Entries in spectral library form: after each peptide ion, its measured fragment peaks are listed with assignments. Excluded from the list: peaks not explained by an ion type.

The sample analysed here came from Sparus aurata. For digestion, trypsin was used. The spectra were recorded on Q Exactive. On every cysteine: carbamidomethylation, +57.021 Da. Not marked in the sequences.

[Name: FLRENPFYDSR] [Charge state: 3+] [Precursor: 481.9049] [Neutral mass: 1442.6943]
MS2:
{120.081, 532} imm. F
{136.076, 246} imm. Y
{158.092, 140} y1-NH3+
{245.126, 115} y2-NH3+
{262.151, 999} y2+
{377.178, 177} y3+
{540.241, 464} y4+
{632.349, 136} a5+
{643.317, 138} b5-NH3+
{660.344, 832} b5+
{687.307, 178} y5+
Estimated confidence: 99%

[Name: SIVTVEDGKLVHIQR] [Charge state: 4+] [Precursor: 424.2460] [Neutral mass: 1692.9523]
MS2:
{173.128, 999} a2+
{175.119, 294} y1+
{183.112, 61} b2-H2O+
{186.124, 69} int GK
{201.123, 235} b2+
{416.259, 66} y3+
{475.799, 107} y8++
{553.320, 203} y4+
{589.324, 71} y10-NH3++
{597.832, 119} y10++
{652.387, 159} y5+
{765.470, 129} y6+
Estimated confidence: 99%

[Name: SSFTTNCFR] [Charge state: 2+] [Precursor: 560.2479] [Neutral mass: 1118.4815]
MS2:
{120.081, 999} imm. F
{147.076, 123} a2+
{175.071, 65} b2+
{175.118, 116} y1+
{304.128, 100} b3-H2O+
{322.186, 59} y2+
{482.216, 74} y3+
{596.258, 191} y4+
{697.309, 305} y5+
{798.355, 265} y6+
{945.422, 80} y7+
Estimated confidence: 99%